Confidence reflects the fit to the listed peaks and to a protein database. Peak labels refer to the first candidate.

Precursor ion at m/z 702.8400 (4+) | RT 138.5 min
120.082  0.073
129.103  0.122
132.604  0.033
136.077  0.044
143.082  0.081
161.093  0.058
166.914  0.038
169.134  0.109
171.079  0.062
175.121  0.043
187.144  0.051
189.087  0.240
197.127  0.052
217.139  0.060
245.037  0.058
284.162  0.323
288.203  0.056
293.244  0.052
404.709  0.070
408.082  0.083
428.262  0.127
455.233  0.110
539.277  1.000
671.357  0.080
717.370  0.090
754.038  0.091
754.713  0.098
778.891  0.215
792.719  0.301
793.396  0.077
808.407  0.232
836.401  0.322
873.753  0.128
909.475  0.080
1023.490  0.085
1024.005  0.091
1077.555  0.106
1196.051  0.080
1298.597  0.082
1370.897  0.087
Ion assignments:
175.121 → y1 +R
428.262 → y4 +PGV
671.357 → y6 +NE
808.407 → y7 +H
404.709 → y7 2+
455.233 → y8 2+ +T
1077.555 → y10 +PA
539.277 → y10 2+
754.038 → y20 3+
873.753 → y23 3+ +LMD
189.087 → b2 +ST
1023.490 → b9
171.079 → b2-H2O
284.162 → b3-H2O
161.093 → a2
120.082 → imm F
Peptide matches:
#1 STLMDTLFNTKFESDPATHNEPGVR via the M+1 peak, 90%
Elemental formula: C121H187N33O42S
Share of listed intensity explained: 55%
Backbone bonds with an ion: 9 of 24
Protein: Septin-11 (SEPTIN11, Q9NVA2)
Taxon: Homo sapiens
Order not fixed by the main ion series: S1-T2, L3-D5, T6-N9, T10-D15, P16-A17, N20-E21, P22-V24

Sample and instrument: Species of origin: Homo sapiens. Serum-free conditioned medium was filtered, concentrated (10 kDa cutoff), dissolved in urea/thiourea, reduced, alkylated, trypsin digested and desalted on C18 StageTips. 4 h gradient on a 50 cm C18 EasySpray column, Q Exactive top10 DDA. Sample details: strain: MDA-MB-231 bone tropic 1833 subclone; material: conditioned medium (secretome); treatment: hypoxia (1% oxygen); time: 24 h; medium: serum-free DMEM; method: label-free. Digestion: trypsin. MS2 fragmentation method: HCD.